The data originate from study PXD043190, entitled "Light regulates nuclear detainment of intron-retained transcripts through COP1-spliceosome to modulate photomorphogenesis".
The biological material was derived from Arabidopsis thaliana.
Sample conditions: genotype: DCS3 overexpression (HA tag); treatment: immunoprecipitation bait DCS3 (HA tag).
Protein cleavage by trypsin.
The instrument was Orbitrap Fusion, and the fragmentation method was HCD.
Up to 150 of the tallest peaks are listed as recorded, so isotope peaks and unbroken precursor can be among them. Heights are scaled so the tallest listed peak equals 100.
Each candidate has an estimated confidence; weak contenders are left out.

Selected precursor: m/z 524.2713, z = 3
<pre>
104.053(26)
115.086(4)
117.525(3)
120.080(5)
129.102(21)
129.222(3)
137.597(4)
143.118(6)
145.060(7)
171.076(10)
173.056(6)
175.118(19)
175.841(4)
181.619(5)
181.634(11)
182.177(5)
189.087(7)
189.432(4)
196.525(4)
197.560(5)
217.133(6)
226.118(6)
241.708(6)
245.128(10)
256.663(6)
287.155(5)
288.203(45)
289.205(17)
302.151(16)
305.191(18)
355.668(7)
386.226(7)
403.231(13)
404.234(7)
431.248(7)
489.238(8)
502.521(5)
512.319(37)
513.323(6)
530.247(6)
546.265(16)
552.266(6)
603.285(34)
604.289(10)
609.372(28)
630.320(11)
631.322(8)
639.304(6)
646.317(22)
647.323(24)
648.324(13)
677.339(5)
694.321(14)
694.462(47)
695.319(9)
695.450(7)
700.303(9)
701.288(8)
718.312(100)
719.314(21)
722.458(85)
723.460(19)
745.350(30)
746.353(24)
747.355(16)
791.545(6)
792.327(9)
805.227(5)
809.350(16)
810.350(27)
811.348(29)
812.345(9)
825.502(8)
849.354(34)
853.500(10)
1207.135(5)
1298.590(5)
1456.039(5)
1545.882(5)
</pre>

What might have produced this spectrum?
{"IRLEPLMN(deam)GGGQER": "99%"}

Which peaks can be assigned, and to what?
175.118: y1+
489.238: y4+
245.128: y4++
546.265: y5+
603.285: y6+
302.151: y6++
718.312: y7+
849.354: y8+
530.247: y10++
512.319: b4+
256.663: b4++
609.372: b5+
305.191: b5++
722.458: b6+
853.500: b7+
700.303: y7-H2O+
701.288: y7-NH3+
694.462: a6+
825.502: a7+
145.060: internal-N(deam)G-CO
173.056: internal-N(deam)G
104.053: imm(M)
513.323: b4+ M+1
604.289: y6+ M+1
719.314: y7+ M+1
723.460: b6+ M+1

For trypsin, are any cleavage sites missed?
n = 1; after R2.

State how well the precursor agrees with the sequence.
Expected m/z 524.2717; deviation -0.8 ppm.

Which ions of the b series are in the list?
b4, b5, b6 and b7.

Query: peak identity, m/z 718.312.
The peak at m/z 718.312 is assigned to y7+, which represents the last 7 residues (NGGGQER), charge 1+.